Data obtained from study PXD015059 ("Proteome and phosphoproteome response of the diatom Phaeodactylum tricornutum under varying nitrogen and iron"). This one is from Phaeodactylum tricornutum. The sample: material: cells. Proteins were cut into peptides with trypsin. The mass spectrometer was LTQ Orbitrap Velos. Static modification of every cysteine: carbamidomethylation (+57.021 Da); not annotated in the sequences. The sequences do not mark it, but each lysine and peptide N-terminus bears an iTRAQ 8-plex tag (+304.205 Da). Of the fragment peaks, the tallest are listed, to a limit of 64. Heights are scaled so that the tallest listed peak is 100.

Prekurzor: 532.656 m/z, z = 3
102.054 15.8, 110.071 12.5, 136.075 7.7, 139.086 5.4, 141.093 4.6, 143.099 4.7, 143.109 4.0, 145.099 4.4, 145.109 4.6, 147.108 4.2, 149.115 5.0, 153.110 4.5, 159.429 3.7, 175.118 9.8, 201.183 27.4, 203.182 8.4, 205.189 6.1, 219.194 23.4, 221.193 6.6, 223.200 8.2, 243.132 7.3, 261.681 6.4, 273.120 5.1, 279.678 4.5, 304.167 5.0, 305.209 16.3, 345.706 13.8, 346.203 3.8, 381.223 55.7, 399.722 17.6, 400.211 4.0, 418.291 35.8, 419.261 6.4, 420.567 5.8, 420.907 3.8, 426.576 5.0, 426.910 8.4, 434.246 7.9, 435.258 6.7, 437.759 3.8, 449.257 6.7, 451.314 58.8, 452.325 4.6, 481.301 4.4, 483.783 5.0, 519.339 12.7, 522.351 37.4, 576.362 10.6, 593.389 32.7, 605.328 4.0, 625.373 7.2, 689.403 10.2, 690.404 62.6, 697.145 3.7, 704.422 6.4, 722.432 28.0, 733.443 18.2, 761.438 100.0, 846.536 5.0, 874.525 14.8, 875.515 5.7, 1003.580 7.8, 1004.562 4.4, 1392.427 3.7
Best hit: LTGNALEAAK
Certainty: 99%
Competing matches: none
Modifications: only the fixed ones | Formula: C56[13C]14H122N18[15N]2O21 | Calculated monoisotopic mass: 1594.9504 Da | Taxon: Phaeodactylum tricornutum | Measured neutral mass: 1594.946 Da | Order not shown by the fragments: none
Peaks accounted for:
ion	m/z
immonium E	102.054
internal LE	243.132
y2^2+	261.681
internal TGN	273.120
intact tag	305.209
b1	418.291
y1	451.314
b2	519.339
y2	522.351
b3	576.362
y3	593.389
b4	690.404
y4-H2O	704.422
y4	722.432
a5	733.443
b5	761.438
b6	874.525
b7	1003.580